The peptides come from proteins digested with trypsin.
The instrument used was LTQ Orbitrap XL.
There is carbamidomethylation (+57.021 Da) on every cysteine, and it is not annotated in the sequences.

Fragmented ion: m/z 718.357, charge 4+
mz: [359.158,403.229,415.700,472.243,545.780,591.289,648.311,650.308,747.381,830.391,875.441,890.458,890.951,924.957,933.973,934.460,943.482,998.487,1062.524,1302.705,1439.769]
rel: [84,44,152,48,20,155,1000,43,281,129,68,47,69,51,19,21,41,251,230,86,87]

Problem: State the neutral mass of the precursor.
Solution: 2869.399 Da. Working: subtract the proton mass 1.00728 from the m/z, then multiply by 4.

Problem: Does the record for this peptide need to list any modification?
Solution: No modifications to list.

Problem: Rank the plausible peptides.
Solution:
  MRHYEIIFLVHPDQSEQVGGMVER (99%)

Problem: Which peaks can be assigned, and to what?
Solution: 403.229 = y3; 591.289 = y5; 648.311 = y6; 747.381 = y7; 875.441 = y8; 890.951 = y16^2; 359.158 = b5^2; 830.391 = b6; 415.700 = b6^2; 943.482 = b7; 472.243 = b7^2; 545.780 = b8^2; 1302.705 = b10; 1439.769 = b11; 890.458 = b14^2; 933.973 = b15^2; 998.487 = b16^2; 1062.524 = b17^2; 924.957 = b15-18^2

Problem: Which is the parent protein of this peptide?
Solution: Small ribosomal subunit protein bS6 (rpsF, Q88DE8), residues 1 to 24.

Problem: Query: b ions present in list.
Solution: b5, b6, b7, b8, b10, b11, b14, b15, b16 and b17.

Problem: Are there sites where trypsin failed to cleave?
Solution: 1; cleavage was missed after R2.

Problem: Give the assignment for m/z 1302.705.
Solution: The peak at m/z 1302.705 comes from b10, that is, the first 10 residues (MRHYEIIFLV), charge 1+.